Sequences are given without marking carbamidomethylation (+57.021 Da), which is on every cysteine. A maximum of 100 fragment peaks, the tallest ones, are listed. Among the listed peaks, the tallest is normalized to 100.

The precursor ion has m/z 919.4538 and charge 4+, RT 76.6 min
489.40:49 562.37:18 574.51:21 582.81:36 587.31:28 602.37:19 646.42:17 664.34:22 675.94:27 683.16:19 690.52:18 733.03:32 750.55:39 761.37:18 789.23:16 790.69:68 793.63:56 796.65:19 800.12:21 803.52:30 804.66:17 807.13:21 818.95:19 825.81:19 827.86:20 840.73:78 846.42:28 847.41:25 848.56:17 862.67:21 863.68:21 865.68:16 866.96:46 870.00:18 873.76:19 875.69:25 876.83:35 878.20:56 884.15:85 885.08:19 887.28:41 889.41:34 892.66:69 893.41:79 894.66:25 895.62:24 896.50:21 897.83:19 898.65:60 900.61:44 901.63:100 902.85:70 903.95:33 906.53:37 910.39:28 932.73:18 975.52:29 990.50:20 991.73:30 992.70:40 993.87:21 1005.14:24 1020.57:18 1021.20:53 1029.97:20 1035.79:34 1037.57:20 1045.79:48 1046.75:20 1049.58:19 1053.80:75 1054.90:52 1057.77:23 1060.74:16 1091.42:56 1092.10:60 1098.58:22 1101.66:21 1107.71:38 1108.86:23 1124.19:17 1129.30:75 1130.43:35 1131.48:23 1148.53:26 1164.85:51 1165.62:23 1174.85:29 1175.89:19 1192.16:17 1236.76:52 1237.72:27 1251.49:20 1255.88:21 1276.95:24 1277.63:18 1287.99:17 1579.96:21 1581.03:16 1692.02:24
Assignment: not identified

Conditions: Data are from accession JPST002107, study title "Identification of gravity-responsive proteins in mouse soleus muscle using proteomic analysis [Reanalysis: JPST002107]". Material from Mus musculus was analysed. The sample: strain: C57BL/6J; material: soleus muscle; treatment: hypergravity. The proteins had been digested by trypsin. Instrument: LTQ Orbitrap Elite. Fragment m/z values are accurate only to about 0.5.